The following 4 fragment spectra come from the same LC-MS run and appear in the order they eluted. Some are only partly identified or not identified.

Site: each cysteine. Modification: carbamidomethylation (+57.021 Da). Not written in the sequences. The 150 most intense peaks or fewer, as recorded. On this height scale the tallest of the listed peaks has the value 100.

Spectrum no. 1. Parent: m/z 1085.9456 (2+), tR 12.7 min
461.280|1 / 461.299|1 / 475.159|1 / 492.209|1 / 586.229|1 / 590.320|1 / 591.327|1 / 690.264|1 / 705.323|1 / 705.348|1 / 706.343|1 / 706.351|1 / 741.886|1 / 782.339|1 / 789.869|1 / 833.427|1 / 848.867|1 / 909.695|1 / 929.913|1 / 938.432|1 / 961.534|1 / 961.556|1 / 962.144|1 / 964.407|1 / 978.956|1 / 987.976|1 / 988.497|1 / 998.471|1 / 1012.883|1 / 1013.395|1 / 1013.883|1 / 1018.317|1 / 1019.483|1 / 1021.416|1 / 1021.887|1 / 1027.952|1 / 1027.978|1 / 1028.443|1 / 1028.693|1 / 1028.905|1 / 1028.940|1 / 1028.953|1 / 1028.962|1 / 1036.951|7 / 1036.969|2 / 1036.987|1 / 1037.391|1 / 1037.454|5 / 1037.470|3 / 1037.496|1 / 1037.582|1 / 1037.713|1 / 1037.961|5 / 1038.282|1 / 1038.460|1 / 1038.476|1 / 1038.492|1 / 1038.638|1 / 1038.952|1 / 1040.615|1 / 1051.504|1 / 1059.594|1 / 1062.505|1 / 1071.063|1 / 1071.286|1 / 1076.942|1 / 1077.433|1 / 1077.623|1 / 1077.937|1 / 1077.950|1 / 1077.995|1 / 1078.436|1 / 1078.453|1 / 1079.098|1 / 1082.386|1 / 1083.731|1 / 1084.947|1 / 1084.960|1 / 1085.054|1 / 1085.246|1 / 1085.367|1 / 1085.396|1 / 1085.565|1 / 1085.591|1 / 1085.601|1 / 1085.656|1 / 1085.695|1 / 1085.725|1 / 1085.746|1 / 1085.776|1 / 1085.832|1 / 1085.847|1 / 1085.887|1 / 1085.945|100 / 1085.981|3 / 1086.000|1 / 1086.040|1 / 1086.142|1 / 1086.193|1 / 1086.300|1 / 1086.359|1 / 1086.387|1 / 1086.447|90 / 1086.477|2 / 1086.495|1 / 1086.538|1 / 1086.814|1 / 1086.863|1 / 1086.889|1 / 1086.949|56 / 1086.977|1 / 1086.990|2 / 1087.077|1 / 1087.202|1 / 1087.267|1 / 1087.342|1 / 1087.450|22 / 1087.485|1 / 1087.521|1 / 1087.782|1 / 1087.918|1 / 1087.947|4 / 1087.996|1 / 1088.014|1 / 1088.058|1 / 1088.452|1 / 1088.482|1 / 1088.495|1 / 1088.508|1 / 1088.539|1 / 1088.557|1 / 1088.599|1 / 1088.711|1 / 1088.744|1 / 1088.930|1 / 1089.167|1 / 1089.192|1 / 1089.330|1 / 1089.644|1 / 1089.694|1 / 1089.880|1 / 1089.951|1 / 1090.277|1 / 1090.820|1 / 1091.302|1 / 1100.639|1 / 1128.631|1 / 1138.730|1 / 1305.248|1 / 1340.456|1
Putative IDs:
  SEEEQSSS(ph)S(ph)VKKDETNVK, 0.45
  SEEEQSS(ph)SS(ph)VKKDETNVK, 0.25
  SEEEQSS(ph)S(ph)SVKKDETNVK, 0.10
  SEEEQS(ph)SSS(ph)VKKDETNVK, 0.05
Fragment assignments for the leading candidate:
- y4, 461.280
- b4, 475.159
- y5, 590.320
- b6, 690.264
- y6, 705.348
- y6 isotope, 706.351
- y7, 833.427
- y14++, 848.867
- y8, 961.534
- b17++, 1012.883
- prec-H3PO4++, 1036.951
- prec-H2O++, 1076.942
- prec-NH3++, 1077.433
- prec-NH3++ isotope, 1077.937
- prec-NH3++ 2nd isotope, 1078.436
- prec++, 1085.945

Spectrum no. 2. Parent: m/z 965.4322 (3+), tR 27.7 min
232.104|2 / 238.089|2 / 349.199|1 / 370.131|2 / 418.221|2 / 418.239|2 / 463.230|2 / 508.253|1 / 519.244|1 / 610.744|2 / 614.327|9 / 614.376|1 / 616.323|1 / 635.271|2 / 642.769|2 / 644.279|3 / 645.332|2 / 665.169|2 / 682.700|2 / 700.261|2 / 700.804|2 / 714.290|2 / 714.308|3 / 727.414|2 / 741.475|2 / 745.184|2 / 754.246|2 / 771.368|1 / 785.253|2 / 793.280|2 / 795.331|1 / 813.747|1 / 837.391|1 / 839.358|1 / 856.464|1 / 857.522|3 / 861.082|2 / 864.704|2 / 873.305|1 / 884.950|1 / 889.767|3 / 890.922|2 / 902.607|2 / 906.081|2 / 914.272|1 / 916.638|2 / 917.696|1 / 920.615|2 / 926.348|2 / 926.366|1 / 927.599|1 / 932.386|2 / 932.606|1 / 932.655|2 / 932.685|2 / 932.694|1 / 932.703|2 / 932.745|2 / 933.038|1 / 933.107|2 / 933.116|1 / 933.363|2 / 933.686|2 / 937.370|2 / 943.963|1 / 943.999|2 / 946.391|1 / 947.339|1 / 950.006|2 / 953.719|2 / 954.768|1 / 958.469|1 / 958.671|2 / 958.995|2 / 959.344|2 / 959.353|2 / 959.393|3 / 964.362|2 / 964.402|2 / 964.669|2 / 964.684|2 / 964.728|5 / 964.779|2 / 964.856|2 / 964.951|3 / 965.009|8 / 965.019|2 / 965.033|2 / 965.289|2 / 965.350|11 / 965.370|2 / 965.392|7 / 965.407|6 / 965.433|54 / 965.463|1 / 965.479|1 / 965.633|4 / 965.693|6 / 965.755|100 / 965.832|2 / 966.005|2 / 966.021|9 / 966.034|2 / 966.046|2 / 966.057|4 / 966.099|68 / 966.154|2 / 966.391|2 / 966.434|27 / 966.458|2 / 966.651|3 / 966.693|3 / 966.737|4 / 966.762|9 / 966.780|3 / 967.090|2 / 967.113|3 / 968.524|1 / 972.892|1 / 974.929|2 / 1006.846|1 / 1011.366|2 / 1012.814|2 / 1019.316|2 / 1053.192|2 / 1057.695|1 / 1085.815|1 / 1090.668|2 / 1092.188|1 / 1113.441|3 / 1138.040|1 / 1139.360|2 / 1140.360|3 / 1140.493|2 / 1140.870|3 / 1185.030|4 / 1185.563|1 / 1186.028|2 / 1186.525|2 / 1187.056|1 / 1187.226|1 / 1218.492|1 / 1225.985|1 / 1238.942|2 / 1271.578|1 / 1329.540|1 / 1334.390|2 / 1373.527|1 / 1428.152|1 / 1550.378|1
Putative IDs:
  SEHTAPPPEEPTDKS(ph)PEAEDPLGVER, 0.55
Fragment assignments:
- b17-H2O++, 946.391
- prec+++, 965.433
- y17++, 974.929
- y21++, 1185.030

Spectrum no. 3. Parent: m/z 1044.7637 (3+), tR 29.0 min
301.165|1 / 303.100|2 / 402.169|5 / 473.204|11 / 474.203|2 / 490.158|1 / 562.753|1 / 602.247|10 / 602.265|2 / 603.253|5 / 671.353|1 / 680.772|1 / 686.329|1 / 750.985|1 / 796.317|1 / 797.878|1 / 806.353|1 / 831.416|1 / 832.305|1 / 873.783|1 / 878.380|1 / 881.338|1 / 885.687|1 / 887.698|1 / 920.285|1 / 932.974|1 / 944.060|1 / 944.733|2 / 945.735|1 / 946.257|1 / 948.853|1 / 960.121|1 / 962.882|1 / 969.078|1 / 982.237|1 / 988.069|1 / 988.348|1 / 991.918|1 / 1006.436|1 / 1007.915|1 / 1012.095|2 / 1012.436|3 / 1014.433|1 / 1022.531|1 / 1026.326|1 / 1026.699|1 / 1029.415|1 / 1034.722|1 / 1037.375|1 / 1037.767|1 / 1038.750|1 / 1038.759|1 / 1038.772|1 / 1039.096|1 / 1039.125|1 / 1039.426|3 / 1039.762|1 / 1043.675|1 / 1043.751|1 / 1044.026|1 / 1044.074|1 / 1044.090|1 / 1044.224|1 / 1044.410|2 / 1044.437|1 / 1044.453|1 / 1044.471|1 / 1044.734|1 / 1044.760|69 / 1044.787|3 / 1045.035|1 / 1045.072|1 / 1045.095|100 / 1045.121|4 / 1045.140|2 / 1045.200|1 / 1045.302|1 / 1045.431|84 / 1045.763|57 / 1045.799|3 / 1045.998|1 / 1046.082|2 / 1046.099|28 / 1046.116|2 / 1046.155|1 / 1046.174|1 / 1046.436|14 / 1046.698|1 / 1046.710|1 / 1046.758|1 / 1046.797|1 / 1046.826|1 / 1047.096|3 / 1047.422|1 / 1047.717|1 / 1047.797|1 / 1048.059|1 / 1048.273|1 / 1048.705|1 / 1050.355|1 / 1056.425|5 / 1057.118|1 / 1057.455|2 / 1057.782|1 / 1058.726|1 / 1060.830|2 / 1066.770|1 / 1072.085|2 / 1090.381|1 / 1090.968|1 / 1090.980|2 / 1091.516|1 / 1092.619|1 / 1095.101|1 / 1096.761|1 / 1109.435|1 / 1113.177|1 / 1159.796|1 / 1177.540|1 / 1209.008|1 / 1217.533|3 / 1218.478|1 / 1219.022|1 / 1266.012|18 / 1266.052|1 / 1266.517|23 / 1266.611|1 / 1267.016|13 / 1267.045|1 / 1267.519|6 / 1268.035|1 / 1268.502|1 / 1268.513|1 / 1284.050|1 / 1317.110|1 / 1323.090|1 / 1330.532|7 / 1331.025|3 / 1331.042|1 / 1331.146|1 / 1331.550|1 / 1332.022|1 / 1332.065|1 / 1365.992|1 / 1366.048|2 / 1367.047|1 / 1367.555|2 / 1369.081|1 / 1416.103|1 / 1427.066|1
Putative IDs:
  (ac)-MEVAEPSS(ph)PTEEEEEEEEHSAEPRPR, 0.30
  (ac)-MEVAEPSSPTEEEEEEEEHS(ph)AEPRPR, 0.20
  (ac)-MEVAEPS(ph)SPTEEEEEEEEHSAEPRPR, 0.05
Fragment assignments for the leading candidate:
- b2, 303.100
- b3, 402.169
- b4, 473.204
- b4 isotope, 474.203
- b5, 602.247
- b5 isotope, 603.253
- y24+++, 944.060
- prec-H3PO4+++, 1012.095
- prec-H3PO4+++ isotope, 1012.436
- prec-H2O+++, 1038.759
- prec-H2O+++ isotope, 1039.096
- prec-H2O+++ 2nd isotope, 1039.426
- prec-H2O+++ 3rd isotope, 1039.762
- prec+++, 1044.760
- y21++, 1266.012
- y21++ isotope, 1266.517
- y21++ 2nd isotope, 1267.016
- y21++ 3rd isotope, 1267.519
- y22++, 1330.532
- y22++ isotope, 1331.025
- y22++ isotope, 1331.042
- y22++ 2nd isotope, 1331.550
- y23++, 1366.048

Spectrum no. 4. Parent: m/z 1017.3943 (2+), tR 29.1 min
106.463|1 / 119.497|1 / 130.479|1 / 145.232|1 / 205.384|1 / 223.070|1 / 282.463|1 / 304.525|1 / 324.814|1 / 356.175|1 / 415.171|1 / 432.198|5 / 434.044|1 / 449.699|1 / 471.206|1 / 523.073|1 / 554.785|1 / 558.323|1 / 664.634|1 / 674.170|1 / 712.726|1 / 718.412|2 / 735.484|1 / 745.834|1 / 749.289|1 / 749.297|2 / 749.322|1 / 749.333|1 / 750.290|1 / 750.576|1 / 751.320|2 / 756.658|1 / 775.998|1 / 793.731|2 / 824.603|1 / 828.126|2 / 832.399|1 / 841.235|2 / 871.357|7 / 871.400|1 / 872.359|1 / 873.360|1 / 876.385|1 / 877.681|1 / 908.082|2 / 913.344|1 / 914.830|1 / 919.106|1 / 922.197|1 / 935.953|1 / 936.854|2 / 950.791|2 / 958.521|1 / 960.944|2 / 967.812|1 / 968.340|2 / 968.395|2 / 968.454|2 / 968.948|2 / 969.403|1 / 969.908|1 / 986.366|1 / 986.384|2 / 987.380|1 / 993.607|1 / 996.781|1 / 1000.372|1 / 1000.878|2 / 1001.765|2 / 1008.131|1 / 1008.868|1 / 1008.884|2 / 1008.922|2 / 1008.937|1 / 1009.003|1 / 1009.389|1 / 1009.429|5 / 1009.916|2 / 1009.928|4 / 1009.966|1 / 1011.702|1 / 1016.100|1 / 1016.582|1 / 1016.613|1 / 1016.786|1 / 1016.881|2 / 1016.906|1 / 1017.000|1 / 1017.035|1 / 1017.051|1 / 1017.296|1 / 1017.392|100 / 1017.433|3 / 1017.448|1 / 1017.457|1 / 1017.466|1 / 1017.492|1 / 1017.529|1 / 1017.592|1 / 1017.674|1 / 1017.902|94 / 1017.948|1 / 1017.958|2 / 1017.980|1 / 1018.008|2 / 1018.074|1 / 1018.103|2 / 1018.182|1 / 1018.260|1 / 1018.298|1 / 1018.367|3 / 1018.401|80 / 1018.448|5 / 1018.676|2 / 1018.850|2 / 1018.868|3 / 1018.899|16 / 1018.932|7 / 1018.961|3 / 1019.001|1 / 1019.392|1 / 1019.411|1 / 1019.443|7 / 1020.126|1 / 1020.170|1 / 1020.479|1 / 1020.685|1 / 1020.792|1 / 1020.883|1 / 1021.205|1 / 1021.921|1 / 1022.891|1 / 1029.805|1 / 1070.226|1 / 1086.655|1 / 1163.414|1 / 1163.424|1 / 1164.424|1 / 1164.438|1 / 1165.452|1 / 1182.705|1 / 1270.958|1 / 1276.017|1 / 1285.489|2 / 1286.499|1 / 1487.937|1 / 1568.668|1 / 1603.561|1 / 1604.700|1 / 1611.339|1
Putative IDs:
  AHFDYDPSDDPY(ph)VPCR, 0.90
Modified residues: phosphorylation on Y12
Theoretical neutral mass: 2032.7663 Da
Fragment assignments:
- b3, 356.175
- y3-NH3, 415.171
- y3, 432.198
- b4, 471.206
- b6, 749.289
- y6, 871.357
- y6 isotope, 872.359
- y6 2nd isotope, 873.360
- y14++, 913.344
- prec-H3PO4++, 968.395
- y7, 986.384
- y7 isotope, 987.380
- prec-NH3++, 1008.884
- prec++, 1017.392
- b10, 1163.424
- y10, 1285.489
- y10 isotope, 1286.499

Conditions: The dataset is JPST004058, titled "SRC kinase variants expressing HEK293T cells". Material from Homo sapiens was analysed. Digested with trypsin.